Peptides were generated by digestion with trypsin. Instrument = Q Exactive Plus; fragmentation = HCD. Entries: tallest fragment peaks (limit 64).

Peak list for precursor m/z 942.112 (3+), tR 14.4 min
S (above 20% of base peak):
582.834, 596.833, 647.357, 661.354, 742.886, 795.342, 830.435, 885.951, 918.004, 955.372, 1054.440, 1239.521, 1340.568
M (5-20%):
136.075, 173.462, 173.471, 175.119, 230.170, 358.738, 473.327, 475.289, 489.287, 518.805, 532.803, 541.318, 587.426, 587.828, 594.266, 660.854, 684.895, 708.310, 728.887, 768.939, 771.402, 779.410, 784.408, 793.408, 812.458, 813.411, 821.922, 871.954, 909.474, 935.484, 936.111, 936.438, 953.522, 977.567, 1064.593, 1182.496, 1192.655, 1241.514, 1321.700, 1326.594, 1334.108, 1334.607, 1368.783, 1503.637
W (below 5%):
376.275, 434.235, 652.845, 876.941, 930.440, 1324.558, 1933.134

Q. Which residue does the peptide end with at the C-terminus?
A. Arginine (R).

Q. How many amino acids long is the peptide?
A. Its length is 21 residues.

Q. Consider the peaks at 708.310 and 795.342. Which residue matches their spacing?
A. The difference is 87.032, which corresponds to serine (S), residue mass 87.032.

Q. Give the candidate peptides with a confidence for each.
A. {"(tmt)-K(tmt)ESSSSQEYTGQVC(cam)SNC(cam)GTTR": "near certain, 99%"}

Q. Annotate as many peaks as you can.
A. b8++ 661.354, y8+ 955.372, b7++ 596.833, y11+ 1239.521, b9++ 742.886, y9+ 1054.440, y12+ 1340.568, b12++ 885.951, y7+ 795.342, parent-NH3+++ 936.438, b11++ 821.922, b10++ 793.408, b8+ 1321.700, tag ion 230.170, b6++ 532.803, b7+ 1192.655, y13+ 1503.637, y6+ 708.310, b10-H2O++ 784.408, y1+ 175.119, y10+ 1182.496, imm. Y 136.075, b2++ 358.738, b5++ 489.287, b6+ 1064.593, b7-H2O++ 587.828, parent-H2O+++ 936.111, b11-NH3++ 813.411, y5+ 594.266, b13++ 935.484, b5+ 977.567, b1+ 587.426, b8-NH3++ 652.845, y4+ 434.235, b12-H2O++ 876.941

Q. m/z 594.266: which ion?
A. The peak at m/z 594.266 is the ion y5+, which here means the last 5 residues (CGTTR), charge 1+.

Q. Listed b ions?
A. b1, b2, b5, b6, b7, b8, b9, b10, b11, b12 and b13.